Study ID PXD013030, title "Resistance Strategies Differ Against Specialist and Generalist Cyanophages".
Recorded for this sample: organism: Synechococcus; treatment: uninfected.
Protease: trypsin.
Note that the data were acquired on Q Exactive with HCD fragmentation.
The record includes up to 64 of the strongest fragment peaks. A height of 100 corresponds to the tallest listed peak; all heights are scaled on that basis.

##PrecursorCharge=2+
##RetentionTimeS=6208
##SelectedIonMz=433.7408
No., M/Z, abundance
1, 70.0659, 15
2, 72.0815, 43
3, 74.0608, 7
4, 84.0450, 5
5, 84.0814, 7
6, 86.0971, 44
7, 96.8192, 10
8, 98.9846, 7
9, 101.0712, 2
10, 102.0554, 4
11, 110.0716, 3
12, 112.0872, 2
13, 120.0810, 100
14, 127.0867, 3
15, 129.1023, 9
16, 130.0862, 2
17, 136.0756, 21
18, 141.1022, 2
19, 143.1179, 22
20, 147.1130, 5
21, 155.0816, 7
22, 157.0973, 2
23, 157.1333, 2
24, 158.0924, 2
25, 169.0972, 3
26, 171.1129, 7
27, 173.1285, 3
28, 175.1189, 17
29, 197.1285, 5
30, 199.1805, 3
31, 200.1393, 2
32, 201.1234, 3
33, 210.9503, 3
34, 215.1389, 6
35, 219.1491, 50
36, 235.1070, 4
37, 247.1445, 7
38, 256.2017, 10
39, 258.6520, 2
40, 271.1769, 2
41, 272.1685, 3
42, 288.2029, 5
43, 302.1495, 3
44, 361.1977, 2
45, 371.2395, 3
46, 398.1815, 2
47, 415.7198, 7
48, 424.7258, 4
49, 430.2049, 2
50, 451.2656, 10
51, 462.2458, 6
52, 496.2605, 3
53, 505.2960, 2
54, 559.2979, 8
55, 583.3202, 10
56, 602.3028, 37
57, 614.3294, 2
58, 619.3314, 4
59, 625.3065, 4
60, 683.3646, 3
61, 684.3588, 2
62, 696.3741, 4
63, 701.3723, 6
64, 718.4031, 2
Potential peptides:
- VATVFAMK (low, 55%)
Measured neutral mass: 865.467 Da
Peak labels: Imm-V (72.0815); Imm-T (74.0608); Imm-K-NH3 (84.0814); Imm-F (120.0810); y1-H2O (129.1023); y1-NH3 (130.0862); a2 (143.1179); y1 (147.1130); b2 (171.1129); y4 (496.2605); y6 (696.3741)